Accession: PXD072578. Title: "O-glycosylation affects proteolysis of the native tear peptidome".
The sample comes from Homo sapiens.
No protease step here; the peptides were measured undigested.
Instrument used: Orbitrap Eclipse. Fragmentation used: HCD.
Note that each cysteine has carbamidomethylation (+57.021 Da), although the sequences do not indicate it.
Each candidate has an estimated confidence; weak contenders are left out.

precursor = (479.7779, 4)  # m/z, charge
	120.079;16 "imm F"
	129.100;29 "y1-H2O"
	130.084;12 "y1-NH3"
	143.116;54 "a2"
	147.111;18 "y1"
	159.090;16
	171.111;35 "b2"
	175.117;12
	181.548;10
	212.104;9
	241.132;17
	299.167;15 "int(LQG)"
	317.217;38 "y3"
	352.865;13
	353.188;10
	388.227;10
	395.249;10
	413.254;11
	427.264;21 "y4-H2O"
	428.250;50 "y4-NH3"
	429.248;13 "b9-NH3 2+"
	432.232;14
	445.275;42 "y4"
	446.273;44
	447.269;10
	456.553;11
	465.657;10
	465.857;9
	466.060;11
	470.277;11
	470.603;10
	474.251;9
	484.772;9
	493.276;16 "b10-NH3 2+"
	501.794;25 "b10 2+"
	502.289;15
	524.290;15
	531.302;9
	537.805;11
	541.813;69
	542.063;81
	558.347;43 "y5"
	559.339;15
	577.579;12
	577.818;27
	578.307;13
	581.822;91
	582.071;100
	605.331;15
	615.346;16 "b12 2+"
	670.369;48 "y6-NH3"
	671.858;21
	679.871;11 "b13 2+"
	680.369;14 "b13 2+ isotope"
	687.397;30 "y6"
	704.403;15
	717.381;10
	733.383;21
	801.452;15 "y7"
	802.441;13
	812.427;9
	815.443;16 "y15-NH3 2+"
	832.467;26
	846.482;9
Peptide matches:
* AVVKKGGSFQLNELQGLK [very likely, 90%]
PTMs: none | Calculated monoisotopic mass: 1915.0891 Da | Intensity explained: 40% | Cleavages seen: 8 of 17 | Protein's organism: Homo sapiens | Order taken from the database: A1-V2, V3-Q10, G16-L17